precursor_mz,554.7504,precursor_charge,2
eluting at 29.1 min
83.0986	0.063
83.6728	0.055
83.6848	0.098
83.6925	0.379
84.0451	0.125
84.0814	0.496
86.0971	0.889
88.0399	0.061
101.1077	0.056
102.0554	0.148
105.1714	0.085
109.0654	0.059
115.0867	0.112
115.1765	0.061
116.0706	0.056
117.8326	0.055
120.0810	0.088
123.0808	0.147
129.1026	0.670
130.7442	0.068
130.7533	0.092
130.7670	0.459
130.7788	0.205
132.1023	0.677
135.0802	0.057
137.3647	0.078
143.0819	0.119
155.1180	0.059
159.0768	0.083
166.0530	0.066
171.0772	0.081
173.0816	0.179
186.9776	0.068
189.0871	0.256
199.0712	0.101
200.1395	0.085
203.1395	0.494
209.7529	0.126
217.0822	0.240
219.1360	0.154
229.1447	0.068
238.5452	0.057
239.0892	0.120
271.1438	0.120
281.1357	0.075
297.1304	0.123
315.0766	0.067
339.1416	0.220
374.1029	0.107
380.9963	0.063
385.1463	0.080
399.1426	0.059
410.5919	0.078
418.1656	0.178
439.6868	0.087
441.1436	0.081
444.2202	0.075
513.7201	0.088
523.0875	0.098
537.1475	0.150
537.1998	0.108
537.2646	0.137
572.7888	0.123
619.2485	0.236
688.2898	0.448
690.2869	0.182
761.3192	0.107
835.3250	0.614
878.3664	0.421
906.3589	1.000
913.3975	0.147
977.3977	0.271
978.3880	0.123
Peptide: SEAREDM[Oxidation]AAL
Match probability: 99%
Next best: -
PTMs: oxidation on M7 | Chemical formula: C43H73N13O19S | Theoretical neutral mass: 1107.4866 Da | Error: -0.4 ppm | Neutral mass: 1107.486 Da
Fragment matches:
* 132.1023 = y1 +L
* 203.1395 = y2 +A
* 217.0822 = b2 +SE
* 444.2202 = b4 +AR
* 688.2898 = b6 +ED
* 835.3250 = b7 +M[Oxidation]
* 418.1656 = b7²⁺
* 906.3589 = b8 +A
* 977.3977 = b9 +A
* 199.0712 = b2-H2O
* 913.3975 = b9-CH4SO
* 189.0871 = a2
* 878.3664 = a8
* 84.0451 = immonium E-H2O
* 86.0971 = immonium L/I
* 88.0399 = immonium D
* 102.0554 = immonium E

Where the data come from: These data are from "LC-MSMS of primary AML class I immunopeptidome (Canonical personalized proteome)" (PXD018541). Origin (species): Homo sapiens. Sample conditions: material: leukemic blasts; clinical group: acute myeloid leukemia; extract: MHC class I peptides. The analysis was done without digesting the sample with a protease. Run on Q Exactive HF.